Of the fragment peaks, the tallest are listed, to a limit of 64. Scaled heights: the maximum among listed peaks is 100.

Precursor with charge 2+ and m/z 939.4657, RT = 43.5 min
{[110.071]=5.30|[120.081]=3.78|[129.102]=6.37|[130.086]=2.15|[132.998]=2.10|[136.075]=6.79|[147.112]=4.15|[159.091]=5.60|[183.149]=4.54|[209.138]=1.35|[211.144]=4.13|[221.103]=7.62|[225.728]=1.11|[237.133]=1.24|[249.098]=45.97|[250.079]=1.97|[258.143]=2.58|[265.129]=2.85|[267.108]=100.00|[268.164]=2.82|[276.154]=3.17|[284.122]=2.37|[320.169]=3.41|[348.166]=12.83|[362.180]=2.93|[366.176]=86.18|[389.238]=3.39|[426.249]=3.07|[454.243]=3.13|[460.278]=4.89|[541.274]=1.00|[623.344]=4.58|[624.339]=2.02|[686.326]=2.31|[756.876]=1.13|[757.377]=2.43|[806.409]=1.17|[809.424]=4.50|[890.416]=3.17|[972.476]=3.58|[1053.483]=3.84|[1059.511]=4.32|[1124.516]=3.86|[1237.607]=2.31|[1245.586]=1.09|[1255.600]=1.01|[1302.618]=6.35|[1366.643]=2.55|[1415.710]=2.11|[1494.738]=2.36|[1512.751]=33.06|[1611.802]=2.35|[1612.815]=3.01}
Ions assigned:
* 147.112 = y1
* 276.154 = y2
* 389.238 = y3
* 460.278 = y4
* 623.344 = y5
* 809.424 = y6
* 972.476 = y7
* 1059.511 = y8
* 1245.586 = y9
* 1302.618 = y10
* 1415.710 = y11
* 1512.751 = y12
* 756.876 = y12++
* 1611.802 = y13
* 806.409 = y13++
* 267.108 = b2
* 366.176 = b3
* 1255.600 = b10
* 129.102 = y1-H2O
* 130.086 = y1-NH3
* 258.143 = y2-H2O
* 1494.738 = y12-H2O
* 249.098 = b2-H2O
* 348.166 = b3-H2O
* 183.149 = int PL-CO
* 209.138 = int HV-CO
* 211.144 = int PL
* 237.133 = int HV
* 268.164 = int PLG
* 454.243 = int PLGW
* 541.274 = int PLGWS
* 110.071 = immonium H
* 136.075 = immonium Y
* 159.091 = immonium W
* 1612.815 = y13 13C
Proposed peptide: EHVPLGWSYWYALEK
Conf.: 0.99
Formula: C92H124N20O23
Monoisotopic mass: 1876.9148 Da
Mass error: +1.1 ppm
Explained intensity: 88%
Bonds covered: 13 of 14
Protein: N-acetylglucosamine-6-sulfatase (GNS, P15586)
Protein positions: 163-177
Organism: Homo sapiens
Neutral mass: 1876.917 Da
Order taken from the database: E1-H2

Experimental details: The biological source of the sample is Homo sapiens. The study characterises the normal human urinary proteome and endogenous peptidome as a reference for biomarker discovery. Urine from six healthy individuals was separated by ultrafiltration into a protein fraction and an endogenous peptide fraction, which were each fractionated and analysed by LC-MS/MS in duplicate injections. Experimental condition: material: urine; clinical group: healthy; extract: protein fraction (ultrafiltration retentate, digested); fraction: fraction 7-9; method: LC-MS/MS, Q Exactive. Frag. method: HCD.